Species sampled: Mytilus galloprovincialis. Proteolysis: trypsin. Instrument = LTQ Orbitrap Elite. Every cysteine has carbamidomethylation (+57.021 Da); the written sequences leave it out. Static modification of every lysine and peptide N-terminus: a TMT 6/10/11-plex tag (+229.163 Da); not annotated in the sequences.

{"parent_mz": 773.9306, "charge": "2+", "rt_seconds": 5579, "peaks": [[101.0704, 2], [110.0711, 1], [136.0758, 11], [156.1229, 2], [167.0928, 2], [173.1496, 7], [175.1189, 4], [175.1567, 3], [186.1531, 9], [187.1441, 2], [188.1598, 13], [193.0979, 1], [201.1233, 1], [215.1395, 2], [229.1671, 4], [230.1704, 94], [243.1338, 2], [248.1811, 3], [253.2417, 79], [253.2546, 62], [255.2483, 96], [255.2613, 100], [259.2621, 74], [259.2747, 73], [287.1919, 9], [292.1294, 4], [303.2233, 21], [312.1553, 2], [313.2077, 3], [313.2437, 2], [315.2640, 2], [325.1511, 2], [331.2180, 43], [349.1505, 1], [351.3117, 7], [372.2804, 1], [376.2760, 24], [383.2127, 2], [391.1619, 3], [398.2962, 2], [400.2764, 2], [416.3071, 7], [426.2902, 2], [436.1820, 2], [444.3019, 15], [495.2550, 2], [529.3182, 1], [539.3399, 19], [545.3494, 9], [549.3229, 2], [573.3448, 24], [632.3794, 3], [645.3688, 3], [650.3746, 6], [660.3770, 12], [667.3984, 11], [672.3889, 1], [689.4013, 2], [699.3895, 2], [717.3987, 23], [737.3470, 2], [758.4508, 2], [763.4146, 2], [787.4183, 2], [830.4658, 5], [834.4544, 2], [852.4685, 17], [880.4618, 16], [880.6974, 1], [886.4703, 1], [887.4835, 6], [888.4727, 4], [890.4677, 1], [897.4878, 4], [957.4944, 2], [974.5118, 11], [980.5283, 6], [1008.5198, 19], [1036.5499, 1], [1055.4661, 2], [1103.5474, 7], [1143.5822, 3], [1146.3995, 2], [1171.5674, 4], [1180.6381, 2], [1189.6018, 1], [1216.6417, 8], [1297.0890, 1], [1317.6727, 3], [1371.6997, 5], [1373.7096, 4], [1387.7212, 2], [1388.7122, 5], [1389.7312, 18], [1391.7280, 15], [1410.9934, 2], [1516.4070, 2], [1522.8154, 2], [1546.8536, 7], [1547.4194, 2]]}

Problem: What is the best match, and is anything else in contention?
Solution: {"TLESGYQYK": 0.99}

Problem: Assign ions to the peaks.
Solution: 101.0704: immonium Q | 136.0758: immonium Y | 230.1704: tag ion | 303.2233: a1 | 331.2180: b1 | 349.1505: int(GYQ) | 376.2760: y1 | 416.3071: a2 | 426.2902: b2-H2O | 436.1820: int(SGYQ) | 444.3019: b2 | 539.3399: y2 | 545.3494: a3 | 573.3448: b3 | 632.3794: a4 | 650.3746: y3-NH3 | 660.3770: b4 | 667.3984: y3 | 689.4013: a5 | 699.3895: b5-H2O | 717.3987: b5 | 830.4658: y4 | 852.4685: a6 | 880.4618: b6 | 887.4835: y5 | 957.4944: y6-NH3 | 974.5118: y6 | 980.5283: a7 | 1008.5198: b7 | 1103.5474: y7 | 1216.6417: y8 | 1546.8536: precursor

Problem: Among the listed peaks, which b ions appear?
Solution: b1, b2, b3, b4, b5, b6 and b7.

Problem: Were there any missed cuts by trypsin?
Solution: Zero missed sites.